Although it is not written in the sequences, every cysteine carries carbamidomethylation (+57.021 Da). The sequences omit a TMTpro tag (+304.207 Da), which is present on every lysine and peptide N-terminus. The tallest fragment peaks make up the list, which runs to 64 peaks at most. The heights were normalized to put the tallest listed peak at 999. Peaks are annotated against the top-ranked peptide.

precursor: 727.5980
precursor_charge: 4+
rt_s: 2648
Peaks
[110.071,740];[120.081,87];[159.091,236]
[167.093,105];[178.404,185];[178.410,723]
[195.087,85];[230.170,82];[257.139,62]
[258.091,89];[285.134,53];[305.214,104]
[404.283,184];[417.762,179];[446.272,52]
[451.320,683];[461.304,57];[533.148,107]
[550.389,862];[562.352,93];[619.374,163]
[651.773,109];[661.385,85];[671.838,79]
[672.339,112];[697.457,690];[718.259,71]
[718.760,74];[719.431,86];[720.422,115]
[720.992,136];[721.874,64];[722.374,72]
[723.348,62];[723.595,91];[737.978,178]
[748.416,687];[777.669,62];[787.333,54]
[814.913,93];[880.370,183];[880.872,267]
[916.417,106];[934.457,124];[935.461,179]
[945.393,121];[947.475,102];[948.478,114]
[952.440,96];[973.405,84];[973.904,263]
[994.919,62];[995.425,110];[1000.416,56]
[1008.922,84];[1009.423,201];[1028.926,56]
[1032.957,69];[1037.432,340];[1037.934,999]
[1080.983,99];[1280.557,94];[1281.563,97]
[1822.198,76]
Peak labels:
110.071 → immonium H
120.081 → immonium F
159.091 → immonium W
167.093 → GH-CO internal
195.087 → GH internal
257.139 → HF-CO internal
258.091 → PC internal
285.134 → HF internal
305.214 → cleaved tag
404.283 → b1
417.762 → y4++
446.272 → y5++
451.320 → y1
461.304 → b2
533.148 → PCCD internal
550.389 → y2
562.352 → b3
619.374 → b4
671.838 → y10++
672.339 → y10++ isotope
697.457 → y3
720.422 → a5
748.416 → b5
1280.557 → b9
1281.563 → b9 isotope
First choice: VGTGEPCCDWVGDEGAGHFVK, carrying a sodium ion in place of a proton (+21.982 Da) at an undetermined site [90%]
Protein match: 6-phosphogluconate dehydrogenase, decarboxylating (PGD, P52209); Position in protein: 164-184

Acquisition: The biological material was derived from Homo sapiens. The sample: strain: HCT116; material: cell lysate; extract: soluble fraction after 48-58 °C heat gradient; multiplexed treatments: water control, O-acetyl-ADP-ribose, ADP-ribose, nicotinamide, NAD, AMP (1 mM each). Digestion protease: trypsin. Precursors were fragmented using HCD; instrument: Orbitrap Fusion Lumos.